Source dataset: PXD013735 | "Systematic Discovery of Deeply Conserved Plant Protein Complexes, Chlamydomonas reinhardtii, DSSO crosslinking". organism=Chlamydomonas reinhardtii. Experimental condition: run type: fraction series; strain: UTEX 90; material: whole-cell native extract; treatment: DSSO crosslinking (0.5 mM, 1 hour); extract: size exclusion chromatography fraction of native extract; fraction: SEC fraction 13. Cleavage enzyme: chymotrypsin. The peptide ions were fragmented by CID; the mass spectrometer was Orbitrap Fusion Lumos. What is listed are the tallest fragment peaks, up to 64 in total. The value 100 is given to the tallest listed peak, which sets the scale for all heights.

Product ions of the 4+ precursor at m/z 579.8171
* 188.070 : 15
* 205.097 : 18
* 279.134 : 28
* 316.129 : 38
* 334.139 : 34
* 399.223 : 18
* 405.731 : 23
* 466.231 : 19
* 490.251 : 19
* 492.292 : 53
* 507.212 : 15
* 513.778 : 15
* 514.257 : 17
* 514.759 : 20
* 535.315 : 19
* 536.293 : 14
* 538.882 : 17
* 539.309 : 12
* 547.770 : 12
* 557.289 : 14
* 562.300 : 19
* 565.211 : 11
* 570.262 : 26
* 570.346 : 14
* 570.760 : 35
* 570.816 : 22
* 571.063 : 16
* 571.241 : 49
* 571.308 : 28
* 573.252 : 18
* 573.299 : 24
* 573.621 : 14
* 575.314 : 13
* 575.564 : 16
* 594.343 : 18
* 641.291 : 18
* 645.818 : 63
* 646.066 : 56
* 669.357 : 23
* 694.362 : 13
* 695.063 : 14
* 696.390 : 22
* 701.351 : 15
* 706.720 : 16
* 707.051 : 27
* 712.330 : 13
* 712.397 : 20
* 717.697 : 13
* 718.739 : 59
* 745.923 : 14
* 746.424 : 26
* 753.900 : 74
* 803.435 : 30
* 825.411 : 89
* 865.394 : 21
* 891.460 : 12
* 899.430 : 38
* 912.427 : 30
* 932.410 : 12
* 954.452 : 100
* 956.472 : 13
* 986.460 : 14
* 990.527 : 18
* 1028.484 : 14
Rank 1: RAIANGQVDGFPPKDVLRTVY 40%
Precursor neutral mass: 2315.239 Da
Peaks accounted for:
753.900 y13++
803.435 y14++
405.731 b8++
696.390 y12++
712.397 b20+++
594.343 y10++
575.564 prec-NH3++++
575.314 prec-H2O++++
694.362 b7-NH3